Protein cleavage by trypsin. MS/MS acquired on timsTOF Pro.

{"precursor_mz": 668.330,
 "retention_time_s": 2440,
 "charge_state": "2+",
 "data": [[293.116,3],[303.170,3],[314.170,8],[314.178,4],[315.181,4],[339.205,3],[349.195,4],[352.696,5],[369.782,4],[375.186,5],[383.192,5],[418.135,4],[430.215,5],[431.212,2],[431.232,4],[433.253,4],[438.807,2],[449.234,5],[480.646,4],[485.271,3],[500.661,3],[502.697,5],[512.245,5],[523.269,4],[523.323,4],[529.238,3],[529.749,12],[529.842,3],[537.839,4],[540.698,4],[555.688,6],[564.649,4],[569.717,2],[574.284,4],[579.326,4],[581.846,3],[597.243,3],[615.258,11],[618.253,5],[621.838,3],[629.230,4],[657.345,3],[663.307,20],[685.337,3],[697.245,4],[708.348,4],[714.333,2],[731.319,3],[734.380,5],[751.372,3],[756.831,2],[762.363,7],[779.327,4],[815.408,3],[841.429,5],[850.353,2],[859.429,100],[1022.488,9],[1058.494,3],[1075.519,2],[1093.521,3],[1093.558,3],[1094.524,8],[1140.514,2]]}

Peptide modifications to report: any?
Yep: carbamidomethylation on C7.

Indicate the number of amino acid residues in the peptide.
Length: 11 residues.

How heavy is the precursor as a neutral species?
1334.645 Da, the result of (m/z minus 1.00728) times 2.

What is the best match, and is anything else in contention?
ELAYPVC[Carbamidomethyl]QEVK
Reliability: firm
Could also be: n/a

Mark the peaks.
b3 314.17
int C[Carbamidomethyl]QE 418.14
y7^2 430.22
y4-18 485.27
b5 574.28
y5 663.31
y6 762.36
y7-18 841.43
y7 859.43
y8 1022.49
y9-18 1075.52
y9 1093.52

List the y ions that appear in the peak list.
y5, y6, y7, y8 and y9.

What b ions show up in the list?
b3 and b5.